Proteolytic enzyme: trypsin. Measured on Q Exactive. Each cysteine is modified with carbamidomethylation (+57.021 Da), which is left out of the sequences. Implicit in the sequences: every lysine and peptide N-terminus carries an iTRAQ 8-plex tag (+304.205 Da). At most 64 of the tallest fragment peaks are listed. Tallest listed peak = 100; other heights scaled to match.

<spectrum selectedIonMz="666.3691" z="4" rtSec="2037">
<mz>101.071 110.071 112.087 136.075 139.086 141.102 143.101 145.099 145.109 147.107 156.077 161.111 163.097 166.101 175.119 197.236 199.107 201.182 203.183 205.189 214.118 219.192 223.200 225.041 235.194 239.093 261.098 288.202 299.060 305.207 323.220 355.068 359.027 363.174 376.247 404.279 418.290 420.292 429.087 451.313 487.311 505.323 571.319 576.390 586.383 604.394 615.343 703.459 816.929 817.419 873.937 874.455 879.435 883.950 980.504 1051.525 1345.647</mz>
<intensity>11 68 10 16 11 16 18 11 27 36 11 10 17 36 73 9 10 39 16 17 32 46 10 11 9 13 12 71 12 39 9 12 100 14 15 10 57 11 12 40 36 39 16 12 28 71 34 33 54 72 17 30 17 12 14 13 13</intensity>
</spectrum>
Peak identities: 175.119 (y1 +R), 288.202 (y2 +I), 615.343 (y5 +TPE), 817.419 (y7 +SD), 1051.525 (y9 +PH), 816.929 (y14^2+), 873.937 (y15^2+ +N), 980.504 (y17^2+ +NV), 418.290 (b1 +I), 505.323 (b2 +S), 604.394 (b3 +V), 703.459 (b4 +V), 487.311 (b2-18), 586.383 (b3-18), 199.107 (internal PT), 214.118 (internal VN), 110.071 (imm H), 112.087 (imm R-17)
Match: ISVVNVNPTNIRPHSDTPEIR
How sure: 99%
Modifications: only the fixed ones
Molecular formula: C108[13C]7H192N35[15N]O36
Precursor error: -1.2 ppm
Intensity explained: 49%
Cleavages seen: 11 of 20
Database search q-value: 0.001
Residues whose order the peaks leave open: N5-V6, P8-R12, P13-H14, S15-D16, T17-E19